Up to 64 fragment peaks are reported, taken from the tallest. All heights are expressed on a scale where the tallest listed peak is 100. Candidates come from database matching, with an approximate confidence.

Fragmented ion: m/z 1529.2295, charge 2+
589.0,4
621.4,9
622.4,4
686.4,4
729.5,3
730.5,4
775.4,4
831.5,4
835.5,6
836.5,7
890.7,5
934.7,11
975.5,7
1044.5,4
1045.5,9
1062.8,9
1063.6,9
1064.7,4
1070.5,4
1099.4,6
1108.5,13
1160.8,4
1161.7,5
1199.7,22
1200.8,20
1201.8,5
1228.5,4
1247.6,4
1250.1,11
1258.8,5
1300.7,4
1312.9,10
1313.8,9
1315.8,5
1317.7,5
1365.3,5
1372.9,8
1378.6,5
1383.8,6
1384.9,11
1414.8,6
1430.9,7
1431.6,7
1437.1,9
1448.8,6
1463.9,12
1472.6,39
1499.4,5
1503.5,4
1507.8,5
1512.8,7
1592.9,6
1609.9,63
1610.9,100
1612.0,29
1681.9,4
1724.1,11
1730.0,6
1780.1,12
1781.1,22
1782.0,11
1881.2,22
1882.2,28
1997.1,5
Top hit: DAQNNWDFWTGLPEALHQVTILMSDR [almost certain]
Chemical formula: C136H201N37O42S | Theoretical neutral mass: 3056.4451 Da | Matched intensity: 40% | Residues the ladder does not order: D1-W6, D7-W9, G11-L12, T20-I21, L22-S24, D25-R26
Annotated peaks:
- 621.4: y5
- 835.5: y7 +TI
- 934.7: y8 +V
- 1062.8: y9 +Q
- 1199.7: y10 +H
- 1312.9: y11 +L
- 1383.8: y12 +A
- 1512.8: y13 +E
- 1609.9: y14 +P
- 1780.1: y16 +GL
- 890.7: y16++
- 1881.2: y17 +T
- 729.5: b6
- 1448.8: b12
- 1384.9: b24++
- 1592.9: y14-NH3
- 1317.7: b11-H2O
- 1430.9: b12-H2O
- 622.4: y5 isotope
- 1200.8: y10 isotope
- 1313.8: y11 isotope
- 1882.2: y17 isotope

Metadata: The sample originates from Staphylococcus aureus subsp. aureus str. Newman. Recorded for this sample: strain: Newman; material: cells; medium: chemically defined medium without methionine; treatment: methionine addition after methionine deprivation; dose: 10 mM methionine. The proteins underwent trypsin digestion. Low-resolution MS/MS; allow 0.5 m/z on fragment masses.